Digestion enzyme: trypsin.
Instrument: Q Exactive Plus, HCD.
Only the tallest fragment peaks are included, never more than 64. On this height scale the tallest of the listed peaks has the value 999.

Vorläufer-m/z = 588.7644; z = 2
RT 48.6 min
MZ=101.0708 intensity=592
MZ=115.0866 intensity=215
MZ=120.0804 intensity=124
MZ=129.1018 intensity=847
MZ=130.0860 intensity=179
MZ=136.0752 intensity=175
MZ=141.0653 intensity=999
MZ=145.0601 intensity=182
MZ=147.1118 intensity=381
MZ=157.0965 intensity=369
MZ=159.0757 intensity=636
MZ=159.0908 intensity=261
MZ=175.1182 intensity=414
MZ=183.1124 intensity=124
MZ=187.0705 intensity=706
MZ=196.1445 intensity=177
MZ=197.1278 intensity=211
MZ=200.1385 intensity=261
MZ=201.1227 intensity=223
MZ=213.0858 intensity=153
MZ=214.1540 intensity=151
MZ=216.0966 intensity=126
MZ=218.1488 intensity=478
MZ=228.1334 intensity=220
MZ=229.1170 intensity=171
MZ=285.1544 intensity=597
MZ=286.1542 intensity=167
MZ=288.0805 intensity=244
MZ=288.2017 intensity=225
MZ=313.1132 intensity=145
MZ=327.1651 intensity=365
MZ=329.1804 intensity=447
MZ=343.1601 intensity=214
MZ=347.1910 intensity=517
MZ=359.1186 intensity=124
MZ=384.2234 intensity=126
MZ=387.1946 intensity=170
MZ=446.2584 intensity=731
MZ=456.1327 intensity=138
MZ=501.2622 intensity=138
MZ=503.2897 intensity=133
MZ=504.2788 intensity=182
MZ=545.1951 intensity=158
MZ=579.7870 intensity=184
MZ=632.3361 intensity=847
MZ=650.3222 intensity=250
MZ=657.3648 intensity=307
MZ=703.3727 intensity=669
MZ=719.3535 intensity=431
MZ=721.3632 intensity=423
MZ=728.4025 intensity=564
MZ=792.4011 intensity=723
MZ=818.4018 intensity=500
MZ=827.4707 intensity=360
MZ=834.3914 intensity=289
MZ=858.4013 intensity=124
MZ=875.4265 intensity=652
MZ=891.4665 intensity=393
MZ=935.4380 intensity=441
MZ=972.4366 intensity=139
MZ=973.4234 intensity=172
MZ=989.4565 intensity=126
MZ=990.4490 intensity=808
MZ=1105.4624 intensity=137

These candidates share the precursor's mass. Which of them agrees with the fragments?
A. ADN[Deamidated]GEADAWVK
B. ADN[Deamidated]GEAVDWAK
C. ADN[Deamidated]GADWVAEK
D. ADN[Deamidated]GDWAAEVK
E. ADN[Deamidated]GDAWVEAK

Choice E, ADN[Deamidated]GDAWVEAK. b and y ion matches: 8 for A, 8 for B, 10 for C, 9 for D and 12 for E.

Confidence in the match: 0.98
Interpreted peaks: y1-H2O 129.1018, y5 632.3361, y9 990.4490, y4 446.2584, b2 187.0705, y6 703.3727, y8 875.4265, a2 159.0757, y3 347.1910, y7 818.4018, y2 218.1488, y3-H2O 329.1804, y1 147.1118, y2-H2O 200.1385, Imm-W 159.0908, internal DN[Deamidated]G 288.0805, y2-NH3 201.1227, y1-NH3 130.0860, y9-NH3 973.4234, internal VE 229.1170, internal WV 286.1542, y9-H2O 972.4366, b5-H2O 456.1327, y10 1105.4624, b4 359.1186, y8-NH3 858.4013